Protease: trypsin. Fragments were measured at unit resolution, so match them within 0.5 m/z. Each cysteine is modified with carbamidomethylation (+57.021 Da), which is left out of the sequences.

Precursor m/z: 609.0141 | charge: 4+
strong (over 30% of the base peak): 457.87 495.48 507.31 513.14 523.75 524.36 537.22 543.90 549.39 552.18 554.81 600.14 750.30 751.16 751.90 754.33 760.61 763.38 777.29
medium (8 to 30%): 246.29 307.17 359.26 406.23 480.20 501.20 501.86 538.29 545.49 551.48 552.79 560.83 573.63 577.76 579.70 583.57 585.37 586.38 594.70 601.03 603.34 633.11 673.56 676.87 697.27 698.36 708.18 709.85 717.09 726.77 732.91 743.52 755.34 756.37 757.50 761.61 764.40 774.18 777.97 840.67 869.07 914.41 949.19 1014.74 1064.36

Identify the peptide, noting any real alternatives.
1) NAAHAHDFRPLDSSCGCMVCK - confident

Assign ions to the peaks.
* 750.30 = y19^3
* 754.33 = y6
* 760.61 = b14^2
* 537.22 = y4
* 457.87 = y7^2
* 507.31 = b14^3
* 755.34 = y6 isotope
* 840.67 = b15^2
* 709.85 = b19^3
* 717.09 = b13^2
* 949.19 = b17^2
* 697.27 = y5
* 406.23 = y3
* 359.26 = b7^2
* 676.87 = b18^3
* 869.07 = b16^2
* 673.56 = b12^2
* 914.41 = y7
* 1064.36 = b19^2
* 307.17 = y2
* 1014.74 = b18^2
* 538.29 = y4 isotope
* 560.83 = b15^3